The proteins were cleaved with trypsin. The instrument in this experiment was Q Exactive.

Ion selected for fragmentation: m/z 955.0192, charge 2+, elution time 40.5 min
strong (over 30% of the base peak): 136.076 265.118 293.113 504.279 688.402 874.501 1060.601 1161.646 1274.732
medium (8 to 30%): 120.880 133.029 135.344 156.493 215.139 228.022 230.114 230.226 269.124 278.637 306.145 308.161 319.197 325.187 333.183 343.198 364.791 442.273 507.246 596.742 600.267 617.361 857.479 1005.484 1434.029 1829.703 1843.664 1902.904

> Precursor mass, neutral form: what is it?
Applying (m/z − 1.00728) × 2 yields 1908.024 Da.

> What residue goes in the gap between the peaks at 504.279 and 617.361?
The spacing of 113.082 matches leucine or isoleucine (L/I), whose residue mass is 113.084.

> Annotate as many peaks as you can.
136.076: imm Y, 215.139: LT internal, 230.114: TQ internal, 265.118: a2, 293.113: b2, 319.197: y3, 325.187: LTQ-H2O internal, 343.198: LTQ internal, 504.279: y5, 507.246: b4, 617.361: y6, 688.402: y7, 857.479: y9-NH3, 874.501: y9, 1060.601: y11, 1161.646: y12, 1274.732: y13

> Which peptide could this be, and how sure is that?
YELTQLTSVSVALGQTAK
Confidence: near certain

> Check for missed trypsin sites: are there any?
It has none.

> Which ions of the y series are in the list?
y3, y5, y6, y7, y9, y11, y12 and y13.

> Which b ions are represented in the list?
b2 and b4.

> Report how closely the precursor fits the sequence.
Theoretical m/z = 955.0175, thus error = +1.8 ppm.